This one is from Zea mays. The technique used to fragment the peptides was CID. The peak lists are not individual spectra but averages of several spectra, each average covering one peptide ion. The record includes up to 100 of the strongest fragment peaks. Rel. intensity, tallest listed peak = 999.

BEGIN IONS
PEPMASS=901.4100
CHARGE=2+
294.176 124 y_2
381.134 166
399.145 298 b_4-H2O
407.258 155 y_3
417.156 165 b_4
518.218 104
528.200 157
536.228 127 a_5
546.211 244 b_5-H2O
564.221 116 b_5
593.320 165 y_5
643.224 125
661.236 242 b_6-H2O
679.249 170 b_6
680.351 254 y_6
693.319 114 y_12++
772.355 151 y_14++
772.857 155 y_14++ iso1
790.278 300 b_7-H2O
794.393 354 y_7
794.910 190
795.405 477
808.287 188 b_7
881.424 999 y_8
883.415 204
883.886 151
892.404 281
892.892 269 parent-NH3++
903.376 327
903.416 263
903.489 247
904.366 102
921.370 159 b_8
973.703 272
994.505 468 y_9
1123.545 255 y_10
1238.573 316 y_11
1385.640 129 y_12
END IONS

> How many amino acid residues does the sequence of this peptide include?
Length: 16 residues.

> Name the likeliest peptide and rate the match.
EEGTFDELSNSGELFK
Reliability: almost certain, 99%
Alternatives: none

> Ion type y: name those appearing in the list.
y2, y3, y5, y6, y7, y8, y9, y10, y11, y12 and y14.

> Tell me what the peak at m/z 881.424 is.
Identity of m/z 881.424: y_8 - the last 8 residues (SNSGELFK), charge 1+.

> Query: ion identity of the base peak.
m/z 881.424, ion y_8, the last 8 residues (SNSGELFK), charge 1+.